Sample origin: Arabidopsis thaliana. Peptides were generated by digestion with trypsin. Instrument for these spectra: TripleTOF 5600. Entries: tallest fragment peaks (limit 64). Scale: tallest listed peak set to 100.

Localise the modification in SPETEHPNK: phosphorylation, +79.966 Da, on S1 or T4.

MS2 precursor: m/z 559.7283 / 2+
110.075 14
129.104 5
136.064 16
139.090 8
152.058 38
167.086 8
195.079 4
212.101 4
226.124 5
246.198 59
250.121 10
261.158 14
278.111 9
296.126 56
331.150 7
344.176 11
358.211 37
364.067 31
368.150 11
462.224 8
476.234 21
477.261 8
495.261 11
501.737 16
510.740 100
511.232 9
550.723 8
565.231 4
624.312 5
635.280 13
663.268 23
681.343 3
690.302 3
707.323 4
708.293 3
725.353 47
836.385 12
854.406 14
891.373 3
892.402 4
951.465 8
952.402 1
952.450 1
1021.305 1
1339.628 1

The position is S1, as in S(ph)PETEHPNK. The ions y8^2+ at 476.234, y6 at 725.353 and y7 at 854.406 fit S1 and not T4.

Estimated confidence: very high
Labelled peaks: [(110.075, "Imm-H"), (129.104, "y1-18"), (261.158, "y2"), (296.126, "b3-98"), (358.211, "y3"), (476.234, "y8^2+"), (477.261, "y4-18"), (510.740, "p-98^2+"), (550.723, "p-18^2+"), (624.312, "y5"), (663.268, "b6-98"), (725.353, "y6"), (836.385, "y7-18"), (854.406, "y7"), (951.465, "y8")]